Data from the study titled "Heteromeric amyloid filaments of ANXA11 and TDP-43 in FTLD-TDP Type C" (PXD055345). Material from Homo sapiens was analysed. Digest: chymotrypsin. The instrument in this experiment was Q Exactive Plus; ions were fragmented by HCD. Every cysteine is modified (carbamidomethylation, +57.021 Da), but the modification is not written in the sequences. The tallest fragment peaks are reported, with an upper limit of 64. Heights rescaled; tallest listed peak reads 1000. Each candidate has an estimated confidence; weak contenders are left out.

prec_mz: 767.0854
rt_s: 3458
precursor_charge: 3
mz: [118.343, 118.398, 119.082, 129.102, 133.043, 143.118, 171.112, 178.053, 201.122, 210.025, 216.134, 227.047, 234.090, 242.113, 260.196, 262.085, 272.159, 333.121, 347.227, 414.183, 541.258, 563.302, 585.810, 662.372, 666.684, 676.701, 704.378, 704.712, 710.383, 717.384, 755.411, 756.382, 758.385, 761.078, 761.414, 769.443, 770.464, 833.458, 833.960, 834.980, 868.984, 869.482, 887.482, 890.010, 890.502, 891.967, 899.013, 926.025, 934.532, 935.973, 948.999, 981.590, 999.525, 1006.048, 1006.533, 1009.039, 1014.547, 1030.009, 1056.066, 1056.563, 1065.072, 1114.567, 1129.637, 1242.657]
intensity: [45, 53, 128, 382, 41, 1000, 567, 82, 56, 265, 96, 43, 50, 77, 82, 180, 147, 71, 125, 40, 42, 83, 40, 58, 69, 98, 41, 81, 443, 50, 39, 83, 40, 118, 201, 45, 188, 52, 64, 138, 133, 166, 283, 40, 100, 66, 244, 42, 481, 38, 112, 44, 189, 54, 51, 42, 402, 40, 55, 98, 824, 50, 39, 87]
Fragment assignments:
260.196  y2 +KL
347.227  y3 +S
563.302  y5 +SE
662.372  y6 +V
887.482  y8 +PQ
770.464  y14(2+)
834.980  y15(2+) +E
899.013  y16(2+) +Q
934.532  y17(2+) +A
1014.547  y18(2+) +C
676.701  y18(3+)
1065.072  y19(2+) +T
710.383  y19(3+)
171.112  b2 +AV
272.159  b3 +T
755.411  b14(2+)
868.984  b16(2+) +QV
890.010  y16-H2O(2+)
890.502  y16-NH3(2+)
926.025  y17-NH3(2+)
1056.066  y19-H2O(2+)
1056.563  y19-NH3(2+)
414.183  b4-H2O
143.118  a2
761.078  precursor-H2O(3+)
761.414  precursor-NH3(3+)
201.122  int(VT)
216.134  int(SK)
234.090  int(TC-CO)
262.085  int(TC)
333.121  int(TCA)
541.258  int(PQVSE)
133.043  imm(C(cam))
869.482  b16(2+) M+1
Ranking:
  AVTCAQEGVIRVKPQVSESKL (0.99)
Elemental formula: C98H171N29O32S
Calculated monoisotopic mass: 2298.2366 Da
Error: -1.0 ppm
Cleavages seen: 12 of 20
Order not fixed by the main ion series: A1-V2, G8-K13, S17-E18, K20-L21